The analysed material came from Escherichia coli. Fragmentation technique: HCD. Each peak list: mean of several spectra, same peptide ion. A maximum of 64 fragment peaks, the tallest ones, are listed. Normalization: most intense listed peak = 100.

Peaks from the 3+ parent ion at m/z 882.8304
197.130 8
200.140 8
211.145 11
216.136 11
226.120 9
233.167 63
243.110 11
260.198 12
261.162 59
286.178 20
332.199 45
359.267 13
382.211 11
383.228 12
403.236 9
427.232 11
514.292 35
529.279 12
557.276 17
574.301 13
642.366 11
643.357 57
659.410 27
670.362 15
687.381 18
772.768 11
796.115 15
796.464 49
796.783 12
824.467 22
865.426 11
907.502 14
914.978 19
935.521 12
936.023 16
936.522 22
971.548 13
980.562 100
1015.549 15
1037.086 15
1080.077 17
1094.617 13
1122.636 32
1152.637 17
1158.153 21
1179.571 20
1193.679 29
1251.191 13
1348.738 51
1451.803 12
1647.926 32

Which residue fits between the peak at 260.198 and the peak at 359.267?
The gap amounts to 99.069; the matching residue is valine (V) at residue mass 99.068.

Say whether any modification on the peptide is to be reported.
None to report.

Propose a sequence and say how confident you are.
LFAAGNLPSKPVWLEQVHGKDVLK, 99%

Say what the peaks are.
260.20 (y2), 359.27 (y3), 659.41 (y6), 796.46 (y7), 1152.64 (y10), 1451.80 (y12), 1647.93 (y14), 824.47 (y14^2+), 980.56 (y17^2+), 1037.09 (y18^2+), 1122.64 (y20^2+), 1158.15 (y21^2+), 1193.68 (y22^2+), 796.12 (y22^3+), 261.16 (b2), 332.20 (b3), 403.24 (b4), 574.30 (b6), 687.38 (b7), 971.55 (y17-H2O^2+), 557.28 (b6-NH3), 670.36 (b7-NH3), 233.17 (a2), 197.13 (internal PV), 211.15 (internal LP), 216.14 (internal SK), 243.11 (internal AGN), 382.21 (internal GNLP)